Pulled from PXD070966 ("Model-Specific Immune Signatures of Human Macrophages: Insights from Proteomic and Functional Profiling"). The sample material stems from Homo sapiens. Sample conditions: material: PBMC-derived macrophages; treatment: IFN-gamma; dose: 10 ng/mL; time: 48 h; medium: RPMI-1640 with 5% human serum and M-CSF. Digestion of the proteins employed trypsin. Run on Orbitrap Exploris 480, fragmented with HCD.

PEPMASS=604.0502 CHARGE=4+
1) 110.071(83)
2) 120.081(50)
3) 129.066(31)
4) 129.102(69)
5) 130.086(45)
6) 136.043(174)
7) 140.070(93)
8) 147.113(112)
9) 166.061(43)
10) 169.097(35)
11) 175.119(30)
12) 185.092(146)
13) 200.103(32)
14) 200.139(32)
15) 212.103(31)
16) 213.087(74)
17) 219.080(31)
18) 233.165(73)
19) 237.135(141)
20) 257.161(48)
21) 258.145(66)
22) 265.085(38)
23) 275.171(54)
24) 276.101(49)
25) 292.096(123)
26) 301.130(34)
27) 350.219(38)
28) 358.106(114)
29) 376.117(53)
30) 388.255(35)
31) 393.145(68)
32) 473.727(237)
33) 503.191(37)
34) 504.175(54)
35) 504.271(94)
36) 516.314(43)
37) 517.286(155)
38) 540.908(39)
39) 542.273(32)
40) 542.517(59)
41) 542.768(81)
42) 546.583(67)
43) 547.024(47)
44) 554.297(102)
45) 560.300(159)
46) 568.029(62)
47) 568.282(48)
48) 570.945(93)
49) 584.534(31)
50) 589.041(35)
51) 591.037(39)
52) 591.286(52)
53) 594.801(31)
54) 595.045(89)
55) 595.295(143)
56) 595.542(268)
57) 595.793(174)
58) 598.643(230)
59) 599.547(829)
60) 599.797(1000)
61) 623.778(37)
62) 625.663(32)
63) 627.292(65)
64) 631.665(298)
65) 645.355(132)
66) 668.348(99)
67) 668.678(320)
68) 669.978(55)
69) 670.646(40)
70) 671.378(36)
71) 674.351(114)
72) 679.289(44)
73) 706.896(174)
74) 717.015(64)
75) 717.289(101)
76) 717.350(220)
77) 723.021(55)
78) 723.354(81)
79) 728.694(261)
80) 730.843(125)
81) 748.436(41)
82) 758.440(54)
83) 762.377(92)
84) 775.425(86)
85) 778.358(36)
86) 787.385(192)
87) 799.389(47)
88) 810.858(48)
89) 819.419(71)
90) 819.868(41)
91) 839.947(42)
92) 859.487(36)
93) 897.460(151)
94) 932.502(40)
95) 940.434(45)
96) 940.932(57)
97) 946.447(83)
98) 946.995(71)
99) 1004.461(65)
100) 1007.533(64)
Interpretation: QTM[+31.9898]QVDEHARPQTTLEQLQK, 0.90
Mods: dioxidation on M3
Precursor error: +0.6 ppm
Bonds covered: 16 of 19
From protein: 3-ketoacyl-CoA thiolase, mitochondrial (ACAA2, P42765)
Protein's organism: Homo sapiens
Fragment annotation: immonium H 110.071, y1-H2O 129.102, y1-NH3 130.086, y1 147.113, b2-H2O 212.103, b2-NH3 213.087, y2-H2O 257.161, y2-NH3 258.145, internal TM[+31.9898] 265.085, y2 275.171, internal M[+31.9898]Q 292.096, b3-NH3 376.117, y3 388.255, b3 393.145, b4-H2O 503.191, b4-NH3 504.175, y4 516.314, y13+++ 517.286, y14+++ 560.300, y15+++ 598.643, p-H2O++++ 599.547, p-NH3++++ 599.797, y16+++ 631.665, y5 645.355, y11++ 671.378, y17+++ 674.351, y12++ 706.896, b6-H2O 717.289, y18+++ 728.694, y6 758.440, y19+++ 762.377, y13++ 775.425, b14-NH3++ 819.868, y14++ 839.947, y7 859.487, y15++ 897.460, b16-H2O++ 940.434, b16-NH3++ 940.932, y16++ 946.995, b17-H2O++ 1004.461